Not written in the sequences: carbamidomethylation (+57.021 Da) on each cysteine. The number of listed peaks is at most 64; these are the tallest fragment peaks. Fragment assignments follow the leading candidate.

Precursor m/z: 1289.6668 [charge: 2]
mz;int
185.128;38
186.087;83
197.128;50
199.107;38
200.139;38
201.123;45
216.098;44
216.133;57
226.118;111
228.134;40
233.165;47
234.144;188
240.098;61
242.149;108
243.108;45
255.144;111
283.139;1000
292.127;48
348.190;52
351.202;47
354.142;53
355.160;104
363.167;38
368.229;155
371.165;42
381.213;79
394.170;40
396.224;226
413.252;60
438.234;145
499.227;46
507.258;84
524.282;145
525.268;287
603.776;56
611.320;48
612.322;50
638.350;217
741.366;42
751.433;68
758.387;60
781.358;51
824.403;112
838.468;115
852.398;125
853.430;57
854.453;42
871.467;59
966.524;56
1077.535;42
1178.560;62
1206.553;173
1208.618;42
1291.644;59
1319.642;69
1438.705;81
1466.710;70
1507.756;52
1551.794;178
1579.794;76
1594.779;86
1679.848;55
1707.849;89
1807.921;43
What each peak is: [(234.14, "y2"), (381.21, "y3"), (438.23, "y4"), (525.27, "y5"), (638.35, "y6"), (751.43, "y7"), (838.47, "y8"), (966.52, "y9"), (1208.62, "y11"), (1507.76, "y14"), (1594.78, "y15"), (1707.85, "y16"), (283.14, "b3"), (396.22, "b4"), (524.28, "b5"), (758.39, "b7"), (871.47, "b8"), (216.13, "y2-H2O"), (507.26, "b5-NH3"), (255.14, "a3"), (368.23, "a4"), (186.09, "int(GQ)"), (201.12, "int(LS)"), (216.10, "int(QS)"), (242.15, "int(QI)"), (243.11, "int(NQ)"), (292.13, "int(SGF)"), (348.19, "int(SFL)"), (363.17, "int(QSF)"), (371.17, "int(QNQ)"), (499.23, "int(QNQQ)")]
Leading candidate: PGQIQSFLLSGNQNQQSILSGFSK - tentative, 50% / PGQLQSFLLSGNQNQQSILSGFSK - tentative, 50%
Leucine and isoleucine cannot be told apart here.
Neutral mass: 2577.319 Da

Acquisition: enzyme=trypsin. Fragmentation technique: HCD.